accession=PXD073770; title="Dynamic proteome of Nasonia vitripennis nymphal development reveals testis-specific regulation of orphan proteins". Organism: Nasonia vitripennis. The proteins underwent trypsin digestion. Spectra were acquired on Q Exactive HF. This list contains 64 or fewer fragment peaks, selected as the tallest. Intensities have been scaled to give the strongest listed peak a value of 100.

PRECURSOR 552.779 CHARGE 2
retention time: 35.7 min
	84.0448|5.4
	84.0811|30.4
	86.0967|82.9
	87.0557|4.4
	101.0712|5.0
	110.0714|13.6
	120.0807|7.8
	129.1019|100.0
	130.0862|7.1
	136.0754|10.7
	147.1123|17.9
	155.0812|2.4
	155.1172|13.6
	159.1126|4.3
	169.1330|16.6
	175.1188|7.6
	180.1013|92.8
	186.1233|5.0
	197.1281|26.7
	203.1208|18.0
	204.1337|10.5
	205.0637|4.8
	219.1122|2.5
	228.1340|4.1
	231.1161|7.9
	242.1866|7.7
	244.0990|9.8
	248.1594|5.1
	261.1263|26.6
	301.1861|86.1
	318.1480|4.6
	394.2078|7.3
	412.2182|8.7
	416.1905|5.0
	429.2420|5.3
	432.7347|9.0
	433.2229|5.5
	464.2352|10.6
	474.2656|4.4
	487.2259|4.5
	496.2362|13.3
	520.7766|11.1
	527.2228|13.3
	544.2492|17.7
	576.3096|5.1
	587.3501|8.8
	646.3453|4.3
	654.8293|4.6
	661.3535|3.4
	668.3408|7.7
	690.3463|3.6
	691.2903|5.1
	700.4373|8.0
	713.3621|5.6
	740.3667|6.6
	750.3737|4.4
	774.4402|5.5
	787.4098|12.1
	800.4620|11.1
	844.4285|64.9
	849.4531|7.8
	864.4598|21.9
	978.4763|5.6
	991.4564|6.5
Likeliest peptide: IM[Oxidation]GPNFQPGK - 99%
Mods: oxidation on M2
Chemical formula: C49H77N13O14S
Monoisotopic mass: 1103.5434 Da
Explained intensity: 61%
Backbone bonds with an ion: 9 of 9
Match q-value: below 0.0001
Protein match: Tr-type G domain-containing protein (A0A7M7G7I0)
Protein's organism: Nasonia vitripennis
Precursor neutral mass: 1103.543 Da
Order not fixed by the main ion series: none
Fragment assignments: 129.1019 is y1-H2O, 301.1861 is y3, 86.0967 is immonium L/I, 844.4285 is y8, 84.0811 is immonium K-NH3, 197.1281 is b2-CH4SO, 261.1263 is b2, 147.1123 is y1, 496.2362 is y9^2, 787.4098 is y7, 520.7766 is precursor-CH4SO^2, 464.2352 is y9-CH4SO^2, 204.1337 is y2, 412.2182 is y4-NH3, 120.0807 is immonium F, 394.2078 is y7^2, 130.0862 is y1-NH3, 740.3667 is b7-CH4SO, 991.4564 is y9, 84.0448 is immonium Q-NH3, 429.2420 is y4, 576.3096 is y5, 101.0712 is immonium Q, 186.1233 is y2-H2O, 416.1905 is internal-GPNF, 318.1480 is b3, 487.2259 is internal-PNFQ, 87.0557 is immonium N, 690.3463 is y6